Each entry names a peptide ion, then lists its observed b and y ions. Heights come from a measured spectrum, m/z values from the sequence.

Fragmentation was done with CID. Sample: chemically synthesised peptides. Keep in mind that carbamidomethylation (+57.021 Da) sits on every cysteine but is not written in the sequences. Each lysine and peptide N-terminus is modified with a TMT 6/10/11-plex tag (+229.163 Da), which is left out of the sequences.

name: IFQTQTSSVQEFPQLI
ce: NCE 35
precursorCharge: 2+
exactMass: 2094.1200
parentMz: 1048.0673
ions:
- [1625.8373, 999, "b12"]
- [470.2973, 578, "y4"]
- [1221.6677, 343, "b9"]
- [1478.7688, 281, "b11"]
- [874.4669, 265, "y7"]
- [617.3657, 156, "y5"]
- [1349.7262, 109, "b10"]
- [1035.5673, 94, "b7"]
- [343.2543, 62, "b1"]
- [618.3813, 62, "b3"]
- [847.4875, 47, "b5"]
- [948.5352, 47, "b6"]
- [973.5353, 47, "y8"]
- [746.4083, 31, "y6"]
- [1147.5994, 31, "y10"]
- [1248.6471, 16, "y11"]

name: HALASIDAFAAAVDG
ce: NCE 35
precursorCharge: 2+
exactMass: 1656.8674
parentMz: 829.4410
ions:
- [684.8773, 999, "b12^2"]
- [649.3588, 919, "b11^2"]
- [791.9250, 629, "b14^2"]
- [613.8402, 609, "b10^2"]
- [734.4115, 190, "b13^2"]
- [578.3217, 180, "b9^2"]
- [504.7874, 90, "b8^2"]
- [622.3874, 40, "b4"]
- [721.3515, 40, "y8"]
- [1226.6731, 40, "b10"]
- [367.2291, 30, "b1"]
- [551.3503, 30, "b3"]
- [937.5305, 30, "b7"]
- [1008.5676, 30, "b8"]
- [1155.6360, 30, "b9"]
- [1297.7102, 30, "b11"]
- [432.2089, 20, "y5"]
- [469.2689, 20, "b7^2"]
- [709.4194, 20, "b5"]
- [1036.4945, 20, "y11"]
- [1368.7473, 20, "b12"]
- [438.2662, 10, "b2"]
- [503.2460, 10, "y6"]

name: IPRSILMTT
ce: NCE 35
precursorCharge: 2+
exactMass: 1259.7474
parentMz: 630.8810
ions:
- [571.3519, 999, "b8^2"]
- [918.5077, 829, "y8"]
- [343.2543, 380, "b1"]
- [520.8280, 250, "b7^2"]
- [455.3078, 230, "b6^2"]
- [1040.6488, 150, "b7"]
- [909.6083, 130, "b6"]
- [578.3218, 110, "y5"]
- [398.7657, 70, "b5^2"]
- [342.2237, 50, "b4^2"]
- [221.1132, 40, "y2"]
- [596.4081, 40, "b3"]
- [796.5242, 40, "b5"]
- [1141.6964, 20, "b8"]
- [352.1537, 10, "y3"]
- [683.4402, 10, "b4"]
- [821.4550, 10, "y7"]

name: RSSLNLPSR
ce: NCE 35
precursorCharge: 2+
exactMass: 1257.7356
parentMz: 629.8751
ions:
- [873.4789, 999, "y8"]
- [1084.6312, 598, "b8"]
- [900.5464, 536, "b6"]
- [542.8193, 494, "b8^2"]
- [787.4623, 474, "b5"]
- [586.3307, 402, "y5"]
- [786.4468, 258, "y7"]
- [359.2037, 247, "y3"]
- [386.2713, 247, "b1"]
- [437.2431, 247, "y8^2"]
- [450.7769, 247, "b6^2"]
- [499.3032, 216, "b7^2"]
- [393.7271, 196, "y7^2"]
- [472.2878, 185, "y4"]
- [473.3033, 124, "b2"]
- [699.4148, 103, "y6"]
- [673.4194, 82, "b4"]
- [560.3354, 72, "b3"]
- [262.1510, 21, "y2"]
- [997.5992, 21, "b7"]
- [350.2110, 10, "y6^2"]

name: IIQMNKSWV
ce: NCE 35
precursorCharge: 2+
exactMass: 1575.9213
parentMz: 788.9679
ions:
- [637.3887, 999, "b7^2"]
- [730.4284, 859, "b8^2"]
- [1234.6815, 809, "y8"]
- [1121.5975, 519, "y7"]
- [593.8727, 460, "b6^2"]
- [343.2543, 450, "b1"]
- [993.5389, 420, "y6"]
- [584.3969, 390, "b3"]
- [456.3383, 380, "b2"]
- [715.4374, 320, "b4"]
- [862.4984, 300, "y5"]
- [561.3024, 180, "y7^2"]
- [748.4555, 170, "y4"]
- [829.4803, 160, "b5"]
- [497.2731, 120, "y6^2"]
- [1186.7383, 30, "b6"]
- [617.8444, 20, "y8^2"]
- [1273.7703, 10, "b7"]

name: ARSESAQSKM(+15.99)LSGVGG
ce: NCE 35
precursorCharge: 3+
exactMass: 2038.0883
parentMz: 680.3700
ions:
- [636.3021, 999, "y7"]
- [904.4905, 210, "b13^2"]
- [832.4637, 158, "b11^2"]
- [480.2590, 105, "b7^2"]
- [702.4040, 105, "b9^2"]
- [775.9217, 105, "b10^2"]
- [875.9797, 53, "b12^2"]

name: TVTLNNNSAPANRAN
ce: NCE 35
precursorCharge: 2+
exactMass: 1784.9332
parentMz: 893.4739
ions:
- [791.9286, 999, "b13^2"]
- [800.4009, 932, "y8"]
- [1144.6160, 866, "b9"]
- [758.4610, 733, "b5"]
- [872.5039, 733, "b6"]
- [430.2863, 666, "b2"]
- [713.3689, 466, "y7"]
- [642.3318, 333, "y6"]
- [827.4471, 333, "b14^2"]
- [644.4180, 266, "b4"]
- [914.4438, 266, "y9"]
- [1142.5297, 266, "y11"]
- [1255.6138, 266, "y12"]
- [1356.6615, 266, "y13"]
- [531.3340, 200, "b3"]
- [1028.4868, 200, "y10"]
- [1073.5789, 200, "b8"]
- [1312.7058, 200, "b11"]
- [1455.7299, 200, "y14"]
- [457.7256, 133, "y9^2"]
- [728.3686, 133, "y14^2"]
- [331.2179, 67, "b1"]
- [474.2419, 67, "y4"]
- [678.8344, 67, "y13^2"]

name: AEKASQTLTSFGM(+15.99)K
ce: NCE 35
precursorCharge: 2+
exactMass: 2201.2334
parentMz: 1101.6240
ions:
- [1073.6355, 999, "b6"]
- [915.4807, 500, "y6"]
- [951.5240, 500, "y13^2"]
- [1287.7672, 500, "b8"]
- [1388.8149, 500, "b9"]

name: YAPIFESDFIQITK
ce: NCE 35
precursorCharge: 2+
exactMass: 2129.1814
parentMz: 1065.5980
ions:
- [1666.9253, 999, "y12"]
- [978.6185, 827, "y6"]
- [464.2707, 689, "b2"]
- [1152.5775, 689, "b8"]
- [1037.5505, 620, "b7"]
- [833.9663, 517, "y12^2"]
- [393.2336, 482, "b1"]
- [1180.6775, 448, "y8"]
- [718.4661, 413, "y4"]
- [950.5185, 413, "b6"]
- [477.3234, 379, "y2"]
- [376.2757, 344, "y1"]
- [674.4075, 344, "b4"]
- [1412.7300, 344, "b10"]
- [1456.7885, 310, "y10"]
- [590.4075, 276, "y3"]
- [821.4759, 241, "b5"]
- [831.5501, 241, "y5"]
- [1309.7201, 241, "y9"]
- [1737.9624, 241, "y13"]
- [1299.6459, 207, "b9"]
- [1540.7885, 207, "b11"]
- [1093.6455, 172, "y7"]
- [1653.8726, 172, "b12"]
- [1754.9203, 103, "b13"]
- [561.3234, 69, "b3"]
- [1569.8726, 69, "y11"]
- [655.3637, 34, "y9^2"]
- [869.4849, 34, "y13^2"]

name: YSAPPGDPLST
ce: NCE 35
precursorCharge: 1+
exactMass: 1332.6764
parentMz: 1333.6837
ions:
- [917.4566, 999, "b7"]
- [783.3883, 360, "y8"]
- [551.3027, 170, "b3"]
- [1127.5934, 70, "b9"]
- [480.2656, 60, "b2"]
- [1214.6255, 50, "b10"]
- [854.4254, 30, "y9"]
- [393.2336, 20, "b1"]
- [648.3555, 20, "b4"]
- [802.4297, 20, "b6"]
- [686.3356, 10, "y7"]